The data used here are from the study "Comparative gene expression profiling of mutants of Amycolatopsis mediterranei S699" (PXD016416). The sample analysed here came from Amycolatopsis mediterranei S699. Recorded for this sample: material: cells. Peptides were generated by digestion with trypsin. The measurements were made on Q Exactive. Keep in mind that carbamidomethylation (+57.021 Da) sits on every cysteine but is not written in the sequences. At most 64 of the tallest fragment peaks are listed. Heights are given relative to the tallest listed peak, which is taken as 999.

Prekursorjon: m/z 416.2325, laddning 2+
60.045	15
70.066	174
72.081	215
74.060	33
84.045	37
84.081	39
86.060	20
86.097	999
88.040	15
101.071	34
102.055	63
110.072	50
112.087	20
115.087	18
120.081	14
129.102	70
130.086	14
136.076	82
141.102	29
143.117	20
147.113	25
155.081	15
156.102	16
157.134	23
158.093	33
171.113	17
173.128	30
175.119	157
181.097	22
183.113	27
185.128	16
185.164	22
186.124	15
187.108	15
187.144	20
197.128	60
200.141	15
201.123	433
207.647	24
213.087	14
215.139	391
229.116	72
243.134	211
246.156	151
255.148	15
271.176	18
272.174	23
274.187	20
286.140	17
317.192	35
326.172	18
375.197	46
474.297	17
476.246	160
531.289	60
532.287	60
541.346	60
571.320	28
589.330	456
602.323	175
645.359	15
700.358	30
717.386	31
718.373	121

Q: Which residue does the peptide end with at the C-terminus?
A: That is arginine (R).

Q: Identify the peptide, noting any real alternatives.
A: LELTEAR
Match probability: 0.99
Alternatives: -

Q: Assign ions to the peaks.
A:
  74.060 immonium T
  84.045 immonium E-H2O
  86.097 immonium L/I
  102.055 immonium E
  112.087 immonium R-NH3
  158.093 y1-NH3
  175.119 y1
  215.139 a2
  243.134 b2
  246.156 y2
  375.197 y3
  476.246 y4
  571.320 y5-H2O
  589.330 y5
  700.358 y6-H2O
  718.373 y6

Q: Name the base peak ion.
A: m/z 86.097 = immonium L/I; the immonium ion of leucine or isoleucine.

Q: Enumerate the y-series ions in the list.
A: y1, y2, y3, y4, y5 and y6.

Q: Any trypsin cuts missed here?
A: Missed cleavages: none.